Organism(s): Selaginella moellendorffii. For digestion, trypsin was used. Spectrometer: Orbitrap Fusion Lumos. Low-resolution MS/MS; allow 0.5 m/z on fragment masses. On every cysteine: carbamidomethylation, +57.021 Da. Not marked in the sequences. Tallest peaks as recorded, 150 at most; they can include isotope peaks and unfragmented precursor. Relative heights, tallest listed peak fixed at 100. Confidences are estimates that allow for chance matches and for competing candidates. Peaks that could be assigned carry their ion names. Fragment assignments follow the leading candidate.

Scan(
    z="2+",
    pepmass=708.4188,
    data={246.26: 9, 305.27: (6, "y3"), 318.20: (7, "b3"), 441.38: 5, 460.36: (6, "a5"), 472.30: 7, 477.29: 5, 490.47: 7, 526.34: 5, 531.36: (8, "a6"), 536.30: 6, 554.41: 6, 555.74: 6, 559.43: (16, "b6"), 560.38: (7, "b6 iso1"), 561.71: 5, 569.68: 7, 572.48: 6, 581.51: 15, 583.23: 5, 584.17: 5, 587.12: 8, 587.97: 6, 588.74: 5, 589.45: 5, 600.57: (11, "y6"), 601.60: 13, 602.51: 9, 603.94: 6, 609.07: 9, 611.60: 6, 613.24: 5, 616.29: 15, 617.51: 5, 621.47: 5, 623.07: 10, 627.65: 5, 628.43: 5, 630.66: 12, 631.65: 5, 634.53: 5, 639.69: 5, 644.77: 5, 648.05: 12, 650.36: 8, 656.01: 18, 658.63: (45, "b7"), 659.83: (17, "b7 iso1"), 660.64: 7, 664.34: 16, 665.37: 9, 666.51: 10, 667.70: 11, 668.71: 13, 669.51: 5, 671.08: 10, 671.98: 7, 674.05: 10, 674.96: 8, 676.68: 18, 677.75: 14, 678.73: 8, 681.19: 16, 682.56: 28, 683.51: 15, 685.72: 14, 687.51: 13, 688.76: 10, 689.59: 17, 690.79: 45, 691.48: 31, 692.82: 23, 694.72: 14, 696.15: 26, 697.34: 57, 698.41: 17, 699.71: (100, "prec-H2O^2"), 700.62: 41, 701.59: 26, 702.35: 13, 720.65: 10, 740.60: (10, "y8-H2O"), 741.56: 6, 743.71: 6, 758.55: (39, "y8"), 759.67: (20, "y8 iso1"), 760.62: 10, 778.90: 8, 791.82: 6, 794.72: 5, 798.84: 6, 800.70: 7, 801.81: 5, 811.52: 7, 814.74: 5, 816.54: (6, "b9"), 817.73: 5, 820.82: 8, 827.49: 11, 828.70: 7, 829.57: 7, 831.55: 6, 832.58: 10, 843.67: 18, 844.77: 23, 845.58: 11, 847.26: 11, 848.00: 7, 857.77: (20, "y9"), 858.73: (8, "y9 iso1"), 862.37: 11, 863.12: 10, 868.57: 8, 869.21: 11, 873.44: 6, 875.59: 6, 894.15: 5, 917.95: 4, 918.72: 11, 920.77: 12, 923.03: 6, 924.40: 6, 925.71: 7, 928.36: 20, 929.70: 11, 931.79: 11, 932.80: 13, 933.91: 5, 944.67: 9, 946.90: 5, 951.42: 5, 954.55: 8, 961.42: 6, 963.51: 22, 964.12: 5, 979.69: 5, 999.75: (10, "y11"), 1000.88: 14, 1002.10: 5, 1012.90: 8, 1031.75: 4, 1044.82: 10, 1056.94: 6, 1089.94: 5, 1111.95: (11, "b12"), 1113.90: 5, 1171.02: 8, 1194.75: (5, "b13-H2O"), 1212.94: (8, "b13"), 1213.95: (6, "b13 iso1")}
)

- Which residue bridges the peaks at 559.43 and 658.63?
  Gap: 99.20 | Match: valine (V) | Residue mass: 99.07

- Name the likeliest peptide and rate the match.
  1) VFAVAAVGTPVVTGK - confident, 99%

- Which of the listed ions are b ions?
  b3, b6, b7, b9, b12 and b13.

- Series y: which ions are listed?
  y3, y6, y8, y9 and y11.